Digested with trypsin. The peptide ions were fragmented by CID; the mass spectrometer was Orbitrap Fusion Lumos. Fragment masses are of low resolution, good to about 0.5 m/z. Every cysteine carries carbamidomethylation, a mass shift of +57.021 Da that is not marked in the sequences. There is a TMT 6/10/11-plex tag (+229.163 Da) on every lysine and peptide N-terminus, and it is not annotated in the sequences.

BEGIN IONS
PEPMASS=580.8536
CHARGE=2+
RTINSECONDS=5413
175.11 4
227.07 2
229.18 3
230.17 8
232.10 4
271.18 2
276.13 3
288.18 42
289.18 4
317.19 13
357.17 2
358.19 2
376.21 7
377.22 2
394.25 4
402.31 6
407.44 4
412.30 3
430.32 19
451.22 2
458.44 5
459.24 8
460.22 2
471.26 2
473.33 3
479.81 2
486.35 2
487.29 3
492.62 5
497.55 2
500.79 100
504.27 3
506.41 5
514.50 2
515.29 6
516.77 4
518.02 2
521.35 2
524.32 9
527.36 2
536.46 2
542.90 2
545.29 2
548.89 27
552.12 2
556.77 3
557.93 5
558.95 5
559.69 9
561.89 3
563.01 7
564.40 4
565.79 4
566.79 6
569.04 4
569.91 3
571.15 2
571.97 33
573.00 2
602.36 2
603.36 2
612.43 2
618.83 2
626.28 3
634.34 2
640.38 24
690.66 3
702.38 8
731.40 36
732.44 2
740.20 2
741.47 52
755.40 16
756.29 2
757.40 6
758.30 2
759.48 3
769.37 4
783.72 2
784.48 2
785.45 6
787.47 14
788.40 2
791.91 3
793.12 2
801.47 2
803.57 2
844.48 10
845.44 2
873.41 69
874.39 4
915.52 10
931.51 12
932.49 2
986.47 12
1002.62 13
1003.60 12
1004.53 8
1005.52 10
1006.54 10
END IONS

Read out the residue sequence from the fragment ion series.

The precursor m/z of 580.8536 at charge 2+ translates to a neutral mass of 1159.693 Da.

y ions in order from the C-terminus, measured from water plus a proton (19.018):
y1 175.11: +156.09 = R
y ion 521.35: +346.24 = possibly C(+57.02) + W (order not shown)
y ion 731.40: +210.05 = possibly L/I + P (order not shown)
y ion 844.48: +113.08 = L/I
Last y -> MH+ (whole peptide): 316.22 = S with the terminal +229.16

b ions, from the N-terminus, starting at a proton (1.007):
b1 317.19: +316.18 = S with the terminal +229.16
b2 430.32: +113.13 = L/I
b3 527.36: +97.04 = P
b4 640.38: +113.02 = L/I
b5 787.47: +147.09 = F
b6 915.52: +128.05 = Q
b7 986.47: +70.95 = A
Step from the final b ion to the whole peptide (MH+ - H2O): 156.22 = R

The peptide comes out as SLPIFQAR, calculated mass 1159.692 Da. Telling L from I takes more than these masses.

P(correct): 99%
Assigned peaks: {"y(6)": 731.40, "parent-H2O²⁺": 571.97, "b(4)": 640.38, "b(2)": 430.32, "b(5)": 787.47, "b(1)": 317.19, "b(7)": 986.47, "b(6)": 915.52, "y(7)": 844.48, "a(2)": 402.31, "b(5)-H2O": 769.37, "y(1)": 175.11, "b(2)-H2O": 412.30, "y(4)-NH3": 504.27, "y(2)-NH3": 229.18, "a(5)": 759.48, "a(4)": 612.43, "y(4)": 521.35, "y(6) isotope": 732.44, "b(3)": 527.36, "y(7) isotope": 845.44, "b(5) isotope": 788.40}